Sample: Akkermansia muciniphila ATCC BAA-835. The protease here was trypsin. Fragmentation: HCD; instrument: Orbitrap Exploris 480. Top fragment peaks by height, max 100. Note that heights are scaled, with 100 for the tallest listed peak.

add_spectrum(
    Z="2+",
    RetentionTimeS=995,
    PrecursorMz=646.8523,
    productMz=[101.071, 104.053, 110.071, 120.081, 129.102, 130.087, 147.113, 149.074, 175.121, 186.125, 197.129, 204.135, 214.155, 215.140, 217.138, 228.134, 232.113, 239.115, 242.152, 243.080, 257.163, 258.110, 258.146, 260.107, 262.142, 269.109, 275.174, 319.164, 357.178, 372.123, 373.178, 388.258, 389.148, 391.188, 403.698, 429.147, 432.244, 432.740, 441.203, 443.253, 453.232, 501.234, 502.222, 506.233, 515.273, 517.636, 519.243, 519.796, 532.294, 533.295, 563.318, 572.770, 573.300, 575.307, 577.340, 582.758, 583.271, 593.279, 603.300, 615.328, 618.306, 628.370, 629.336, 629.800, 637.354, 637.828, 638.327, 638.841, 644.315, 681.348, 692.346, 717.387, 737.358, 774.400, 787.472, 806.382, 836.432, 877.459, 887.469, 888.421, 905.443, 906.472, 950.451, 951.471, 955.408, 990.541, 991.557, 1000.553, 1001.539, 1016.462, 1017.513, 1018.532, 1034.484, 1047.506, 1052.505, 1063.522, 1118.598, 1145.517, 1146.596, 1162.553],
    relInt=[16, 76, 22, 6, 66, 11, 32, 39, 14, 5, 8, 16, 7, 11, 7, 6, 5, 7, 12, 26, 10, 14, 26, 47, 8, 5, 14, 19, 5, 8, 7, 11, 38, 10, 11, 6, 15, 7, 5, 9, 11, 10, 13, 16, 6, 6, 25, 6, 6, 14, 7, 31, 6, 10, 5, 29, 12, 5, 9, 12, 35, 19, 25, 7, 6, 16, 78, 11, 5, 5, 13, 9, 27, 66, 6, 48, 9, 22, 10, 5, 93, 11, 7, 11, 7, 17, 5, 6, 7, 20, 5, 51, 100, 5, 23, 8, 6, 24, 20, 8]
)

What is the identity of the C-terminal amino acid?
Lysine [K].

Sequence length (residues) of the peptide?
It contains 11 residues.

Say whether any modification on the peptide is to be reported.
Modifications to report: none.

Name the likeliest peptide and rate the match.
RYADSVNVLQK
Confidence in the match: 0.99

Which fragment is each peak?
101.071: Q immonium
129.102: y1-H2O
130.087: y1-NH3
147.113: y1
257.163: y2-H2O
258.146: y2-NH3
275.174: y2
388.258: y3
403.698: b7²⁺
453.232: b8²⁺
506.233: b4
593.279: b5
638.327: parent-NH3²⁺
692.346: b6
787.472: y7
806.382: b7
877.459: a8
888.421: b8-NH3
905.443: b8
990.541: a9
1018.532: b9
1118.598: y10-H2O
1146.596: b10
Further peaks fit a co-eluting peptide: MQEMGVVQEDK (2+, m/z 647.30): b2 260.107, y2 262.142, b3 389.148, y3 391.188, y4 519.243, y6 717.387, y7 774.400, y9 1034.484, y10 1162.553